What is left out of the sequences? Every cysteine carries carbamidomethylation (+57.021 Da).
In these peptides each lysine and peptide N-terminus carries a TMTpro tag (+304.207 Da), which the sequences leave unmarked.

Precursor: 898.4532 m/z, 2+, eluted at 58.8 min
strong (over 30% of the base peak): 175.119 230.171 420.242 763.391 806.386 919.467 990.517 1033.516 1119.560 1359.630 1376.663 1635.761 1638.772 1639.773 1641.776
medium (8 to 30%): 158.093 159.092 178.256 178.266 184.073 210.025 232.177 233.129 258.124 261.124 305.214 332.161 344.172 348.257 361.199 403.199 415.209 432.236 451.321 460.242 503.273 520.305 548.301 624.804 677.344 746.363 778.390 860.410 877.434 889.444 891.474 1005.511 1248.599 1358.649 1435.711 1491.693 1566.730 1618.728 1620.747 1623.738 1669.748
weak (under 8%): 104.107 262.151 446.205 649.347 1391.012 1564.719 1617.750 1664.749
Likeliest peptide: DQEELNPYAAWR
How sure: confident
Other contenders: -
Modified residues: only the fixed ones | Chemical formula: C74[13C]7H119N19[15N]2O25 | Source protein: Mitochondrial import inner membrane translocase subunit TIM44 (Timm44, O35857) | Residues: 428-439 | Taxon: Mus musculus | Neutral mass: 1794.892 Da
Marked peaks:
175.12 y1
361.20 y2
432.24 y3
503.27 y4
763.39 y6
877.43 y7
990.52 y8
1119.56 y9
1248.60 y10
624.80 y10^2+
1376.66 y11
420.24 b1
548.30 b2
677.34 b3
806.39 b4
919.47 b5
1033.52 b6
1435.71 b10
158.09 y1-NH3
344.17 y2-NH3
415.21 y3-NH3
746.36 y6-NH3
860.41 y7-NH3
1358.65 y11-H2O
1359.63 y11-NH3
520.31 a2
649.35 a3
778.39 a4
891.47 a5
889.44 precursor-H2O^2+
233.13 internal-PY-CO
258.12 internal-AW
261.12 internal-PY
332.16 internal-PYA
403.20 internal-PYAA
446.21 internal-NPYA
159.09 immonium W
305.21 intact tag

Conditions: In terms of species, the sample is from Mus musculus. The sample: material: heart. Peptides were produced with trypsin as the protease. For these measurements the instrument was Orbitrap Fusion Lumos and fragmentation was done by HCD.